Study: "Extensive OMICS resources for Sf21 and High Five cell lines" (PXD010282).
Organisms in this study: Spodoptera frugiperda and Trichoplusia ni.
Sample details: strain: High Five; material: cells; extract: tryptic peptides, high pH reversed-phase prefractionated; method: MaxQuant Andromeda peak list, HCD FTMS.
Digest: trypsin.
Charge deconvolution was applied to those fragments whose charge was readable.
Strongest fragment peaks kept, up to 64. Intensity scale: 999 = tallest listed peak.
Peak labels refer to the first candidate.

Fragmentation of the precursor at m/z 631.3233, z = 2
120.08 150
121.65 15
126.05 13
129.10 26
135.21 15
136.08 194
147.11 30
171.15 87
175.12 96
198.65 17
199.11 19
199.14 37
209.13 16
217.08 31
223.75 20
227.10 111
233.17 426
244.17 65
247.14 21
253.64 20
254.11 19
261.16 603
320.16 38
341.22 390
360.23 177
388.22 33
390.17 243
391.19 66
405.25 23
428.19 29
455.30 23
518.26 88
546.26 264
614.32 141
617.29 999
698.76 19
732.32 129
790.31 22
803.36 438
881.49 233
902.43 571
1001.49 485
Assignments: 175.12 = y1+ | 391.19 = y3+ | 617.29 = y5+ | 732.32 = y6+ | 803.36 = y7+ | 902.43 = y8+ | 1001.49 = y9+ | 261.16 = b2+ | 360.23 = b3+ | 233.17 = a2+ | 171.15 = internal-VV-CO | 199.11 = internal-PE-CO | 199.14 = internal-VV | 217.08 = internal-ES | 227.10 = internal-PE | 120.08 = immonium F
Proposed sequence: FLVVADPESER - 99%
Modifications: none
Molecular formula: C56H88N14O19
Theoretical neutral mass: 1260.6350 Da
Precursor mass error: -2.4 ppm
Share of listed intensity explained: 69%
Bonds covered: 7 of 10
From protein: Uncharacterized protein LOC113504249 (LOC113504249, A0A7E5WNC8)
Location: 3898-3908
Neutral mass: 1260.632 Da